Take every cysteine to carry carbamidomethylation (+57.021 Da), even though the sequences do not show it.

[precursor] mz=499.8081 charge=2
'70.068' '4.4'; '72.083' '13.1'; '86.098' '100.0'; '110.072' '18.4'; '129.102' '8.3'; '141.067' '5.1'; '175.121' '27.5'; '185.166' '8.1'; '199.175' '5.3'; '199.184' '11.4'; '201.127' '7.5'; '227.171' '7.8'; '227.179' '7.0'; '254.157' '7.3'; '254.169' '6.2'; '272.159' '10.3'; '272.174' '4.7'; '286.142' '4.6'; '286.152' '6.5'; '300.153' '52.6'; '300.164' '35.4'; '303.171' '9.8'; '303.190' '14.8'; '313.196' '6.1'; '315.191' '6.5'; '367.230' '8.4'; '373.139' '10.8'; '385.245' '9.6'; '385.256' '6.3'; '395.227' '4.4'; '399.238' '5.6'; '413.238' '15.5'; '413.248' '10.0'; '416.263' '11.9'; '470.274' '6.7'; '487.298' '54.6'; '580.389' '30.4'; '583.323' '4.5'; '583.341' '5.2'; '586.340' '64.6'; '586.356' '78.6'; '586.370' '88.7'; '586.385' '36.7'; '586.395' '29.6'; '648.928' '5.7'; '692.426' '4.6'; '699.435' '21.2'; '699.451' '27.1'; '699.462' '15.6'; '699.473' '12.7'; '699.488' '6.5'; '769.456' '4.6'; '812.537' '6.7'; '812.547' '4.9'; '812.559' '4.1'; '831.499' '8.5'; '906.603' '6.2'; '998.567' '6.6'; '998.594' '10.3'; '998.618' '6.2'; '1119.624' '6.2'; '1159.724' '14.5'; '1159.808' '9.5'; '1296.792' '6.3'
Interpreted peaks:
86.10,immonium L/I
586.37,y6
487.30,y5
300.15,b3
175.12,y1
699.45,y7
413.24,b4
72.08,immonium V
416.26,y4
272.16,a3
998.59,precursor
385.25,a4
470.27,y5-NH3
812.54,y8
286.15,y3-NH3
399.24,y4-NH3
583.34,b6
395.23,b4-H2O
Matches:
  ADLIVALGAR | probable
Modifications: none; Formula: C44H79N13O13; Monoisotopic mass: 997.5920 Da; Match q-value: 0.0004; Stretches of unproven order: A1-D2, L7-A9

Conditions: The sample material stems from Streptomyces globisporus. Proteolysis: trypsin. These spectra were measured on TripleTOF 5600.